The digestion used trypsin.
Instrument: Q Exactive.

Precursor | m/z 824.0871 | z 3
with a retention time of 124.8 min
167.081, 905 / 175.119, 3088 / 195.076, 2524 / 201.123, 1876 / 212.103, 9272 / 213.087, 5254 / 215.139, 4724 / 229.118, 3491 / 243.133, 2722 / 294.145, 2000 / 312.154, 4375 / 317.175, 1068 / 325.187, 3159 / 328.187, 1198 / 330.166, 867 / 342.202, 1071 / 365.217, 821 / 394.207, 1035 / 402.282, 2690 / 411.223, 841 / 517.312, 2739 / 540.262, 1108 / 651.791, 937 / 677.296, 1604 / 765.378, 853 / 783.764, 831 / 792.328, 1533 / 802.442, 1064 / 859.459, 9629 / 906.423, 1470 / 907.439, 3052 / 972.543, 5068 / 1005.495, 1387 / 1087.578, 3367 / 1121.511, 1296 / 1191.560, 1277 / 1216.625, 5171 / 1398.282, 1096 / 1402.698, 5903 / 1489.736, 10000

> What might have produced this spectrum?
ETVVEVPNISWEDIGGLDDVKR (prob. 99%)

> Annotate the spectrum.
175.119 = y1; 201.123 = int TV; 212.103 = int PN; 213.087 = b2-H2O; 229.118 = int VE; 312.154 = b3-H2O; 325.187 = int PNI; 328.187 = int VVE; 330.166 = b3; 402.282 = y3; 411.223 = b4-H2O; 517.312 = y4; 540.262 = b5-H2O; 802.442 = y7; 859.459 = y8; 972.543 = y9; 1087.578 = y10; 1216.625 = y11; 1402.698 = y12; 1489.736 = y13

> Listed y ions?
y1, y3, y4, y7, y8, y9, y10, y11, y12 and y13.